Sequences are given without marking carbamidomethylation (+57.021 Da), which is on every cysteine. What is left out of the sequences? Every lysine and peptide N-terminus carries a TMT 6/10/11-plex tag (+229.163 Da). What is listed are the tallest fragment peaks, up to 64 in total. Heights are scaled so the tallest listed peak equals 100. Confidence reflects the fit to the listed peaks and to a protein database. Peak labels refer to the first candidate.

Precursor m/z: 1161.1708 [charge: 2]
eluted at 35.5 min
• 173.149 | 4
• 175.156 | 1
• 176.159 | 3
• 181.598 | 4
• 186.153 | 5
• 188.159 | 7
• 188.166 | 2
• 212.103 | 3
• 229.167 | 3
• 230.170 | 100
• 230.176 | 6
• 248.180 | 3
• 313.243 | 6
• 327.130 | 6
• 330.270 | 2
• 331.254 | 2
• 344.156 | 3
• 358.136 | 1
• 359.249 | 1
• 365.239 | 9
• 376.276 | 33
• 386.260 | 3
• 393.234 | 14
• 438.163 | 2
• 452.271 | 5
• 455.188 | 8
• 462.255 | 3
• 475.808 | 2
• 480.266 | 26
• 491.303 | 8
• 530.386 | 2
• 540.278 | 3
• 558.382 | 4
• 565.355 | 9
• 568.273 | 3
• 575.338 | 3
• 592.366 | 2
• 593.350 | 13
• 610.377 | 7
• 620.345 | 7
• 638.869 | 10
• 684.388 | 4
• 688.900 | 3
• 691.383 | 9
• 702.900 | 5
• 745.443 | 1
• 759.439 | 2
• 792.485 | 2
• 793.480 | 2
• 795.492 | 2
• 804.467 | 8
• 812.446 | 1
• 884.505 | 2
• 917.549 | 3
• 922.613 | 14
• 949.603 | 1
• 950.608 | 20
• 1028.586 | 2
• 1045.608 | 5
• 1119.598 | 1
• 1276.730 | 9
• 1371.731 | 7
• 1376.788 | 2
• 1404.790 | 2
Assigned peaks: 376.28 -> y1, 491.30 -> y2, 620.35 -> y3, 691.38 -> y4, 804.47 -> y5, 917.55 -> y6, 1045.61 -> y7, 1371.73 -> y10, 393.23 -> b1, 480.27 -> b2, 593.35 -> b3, 950.61 -> b4, 1276.73 -> b7, 638.87 -> b7(2+), 1404.79 -> b8, 702.90 -> b8(2+), 759.44 -> b9(2+), 359.25 -> y1-NH3, 1028.59 -> y7-NH3, 462.26 -> b2-H2O, 575.34 -> b3-H2O, 365.24 -> a1, 452.27 -> a2, 565.36 -> a3, 922.61 -> a4, 1376.79 -> a8, 212.10 -> int PN, 327.13 -> int PND, 358.14 -> int NDQ, 455.19 -> int PNDQ, 558.38 -> int SLK, 568.27 -> int PNDQI, 684.39 -> int KPND, 230.17 -> tag ion
Possible sequences:
  YSLKPNDQILAEDK, high, 99%
Mods: only the fixed ones | Explained intensity: 80% | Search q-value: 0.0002 | Source protein: Adenosine kinase (Adk, Q64640) | Species: Rattus norvegicus | Measured neutral mass: 2320.327 Da | Order not shown by the fragments: P5-D7

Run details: Species: Rattus norvegicus. Sample conditions: material: whole brain. The sample was digested using trypsin. Setup: Orbitrap Fusion, HCD.